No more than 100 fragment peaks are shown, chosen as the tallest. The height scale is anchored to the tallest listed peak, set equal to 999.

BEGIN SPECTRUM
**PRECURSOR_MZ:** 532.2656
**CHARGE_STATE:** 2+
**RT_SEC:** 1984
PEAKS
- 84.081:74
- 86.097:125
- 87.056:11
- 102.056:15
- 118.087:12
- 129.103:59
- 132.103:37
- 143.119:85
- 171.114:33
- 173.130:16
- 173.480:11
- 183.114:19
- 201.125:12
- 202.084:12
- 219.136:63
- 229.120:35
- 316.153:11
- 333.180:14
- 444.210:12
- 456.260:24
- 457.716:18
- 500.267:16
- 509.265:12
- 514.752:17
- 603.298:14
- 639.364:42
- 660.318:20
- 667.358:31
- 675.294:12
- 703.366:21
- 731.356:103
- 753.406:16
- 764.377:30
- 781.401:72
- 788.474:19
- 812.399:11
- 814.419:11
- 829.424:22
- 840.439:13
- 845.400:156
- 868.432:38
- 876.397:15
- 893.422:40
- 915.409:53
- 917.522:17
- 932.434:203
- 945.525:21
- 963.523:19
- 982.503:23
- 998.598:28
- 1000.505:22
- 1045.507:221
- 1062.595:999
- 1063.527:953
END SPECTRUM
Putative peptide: GLERM(+15.99)GANSL
Match confidence: very high
Modified residues: oxidation on M5
Molecular formula: C42H74N14O16S
Calculated monoisotopic mass: 1062.5128 Da
Mass error: +3.6 ppm
Matched intensity: 56%
Protein's organism: Homo sapiens
Order not fixed by the main ion series: G1-L2
Fragment annotation: 86.097 = L/I immonium, 87.056 = N immonium, 102.056 = E immonium, 132.103 = y1, 143.119 = a2, 171.114 = b2, 201.125 = y2-H2O, 219.136 = y2, 316.153 = y3-NH3, 333.180 = y3, 444.210 = y5-NH3, 456.260 = b4, 457.716 = b9-H2O^2, 500.267 = precursor-CH4SO^2, 603.298 = b5, 660.318 = b6, 667.358 = b7-CH4SO, 703.366 = a7, 731.356 = b7, 764.377 = y7, 781.401 = b8-CH4SO, 829.424 = y8-CH4SO, 845.400 = b8, 868.432 = b9-CH4SO, 876.397 = y8-NH3, 893.422 = y8, 915.409 = b9-NH3, 932.434 = b9, 1063.527 = precursor

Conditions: Species of origin: Homo sapiens. Keep in mind that nobody digested this sample with a protease before measuring it. MS/MS acquired on Orbitrap Fusion.